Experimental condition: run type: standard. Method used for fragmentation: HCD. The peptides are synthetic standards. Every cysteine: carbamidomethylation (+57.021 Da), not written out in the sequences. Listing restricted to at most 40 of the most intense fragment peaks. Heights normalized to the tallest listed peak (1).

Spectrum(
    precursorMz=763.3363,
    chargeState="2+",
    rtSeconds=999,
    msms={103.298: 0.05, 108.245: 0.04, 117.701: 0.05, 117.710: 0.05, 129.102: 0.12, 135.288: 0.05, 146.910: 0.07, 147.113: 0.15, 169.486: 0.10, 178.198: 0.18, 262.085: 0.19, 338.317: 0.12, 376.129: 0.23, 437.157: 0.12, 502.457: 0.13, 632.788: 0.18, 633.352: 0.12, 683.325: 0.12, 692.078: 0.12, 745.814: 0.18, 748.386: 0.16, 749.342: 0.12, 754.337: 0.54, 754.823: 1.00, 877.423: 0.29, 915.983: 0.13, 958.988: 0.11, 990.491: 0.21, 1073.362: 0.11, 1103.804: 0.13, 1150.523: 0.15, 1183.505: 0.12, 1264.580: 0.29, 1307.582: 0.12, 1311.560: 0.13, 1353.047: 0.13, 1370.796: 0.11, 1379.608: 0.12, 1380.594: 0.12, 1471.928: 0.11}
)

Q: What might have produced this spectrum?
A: CTNCLEDESAKAK
Est. probability: 99%

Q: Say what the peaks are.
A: [(129.102, "y1-H2O"), (147.113, "y1"), (262.085, "b2"), (376.129, "b3"), (632.788, "y11++"), (633.352, "y6"), (683.325, "y12++"), (748.386, "y7"), (754.337, "parent-H2O++"), (754.823, "parent-NH3++"), (877.423, "y8"), (990.491, "y9"), (1150.523, "y10"), (1264.580, "y11")]

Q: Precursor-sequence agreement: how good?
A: Referenced to the computed m/z of 763.3347, the error is +2.1 ppm.

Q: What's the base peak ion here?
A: The ion at m/z 754.823 is parent-NH3++, corresponding to the whole peptide after loss of ammonia.

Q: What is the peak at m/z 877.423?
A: The signal at m/z 877.423 is annotated y8: the last 8 residues (EDESAKAK), charge 1+.